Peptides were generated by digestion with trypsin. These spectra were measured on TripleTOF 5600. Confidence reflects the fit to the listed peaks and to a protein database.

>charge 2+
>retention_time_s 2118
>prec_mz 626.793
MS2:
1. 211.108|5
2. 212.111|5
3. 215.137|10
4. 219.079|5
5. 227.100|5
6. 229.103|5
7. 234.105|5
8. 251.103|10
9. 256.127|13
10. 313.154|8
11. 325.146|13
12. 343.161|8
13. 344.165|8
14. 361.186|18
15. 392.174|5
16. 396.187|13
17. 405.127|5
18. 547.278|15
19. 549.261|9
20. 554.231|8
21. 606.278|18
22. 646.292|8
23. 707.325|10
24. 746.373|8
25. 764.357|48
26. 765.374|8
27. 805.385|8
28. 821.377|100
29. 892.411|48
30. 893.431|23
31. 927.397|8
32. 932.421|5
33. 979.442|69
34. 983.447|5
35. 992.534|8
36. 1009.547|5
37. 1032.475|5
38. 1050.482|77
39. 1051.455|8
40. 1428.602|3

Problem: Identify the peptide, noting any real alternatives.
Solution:
  TTASAGGTGGMWR, probability 99%

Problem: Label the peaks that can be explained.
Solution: 256.127 b3-H2O; 343.161 b4-H2O; 549.261 y4; 606.278 y5; 707.325 y6; 764.357 y7; 821.377 y8; 892.411 y9; 979.442 y10; 1032.475 y11-H2O; 1050.482 y11

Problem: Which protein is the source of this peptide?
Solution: Protein transport protein Sec61 subunit beta (A0A8C7SLN6), residues 47 to 59.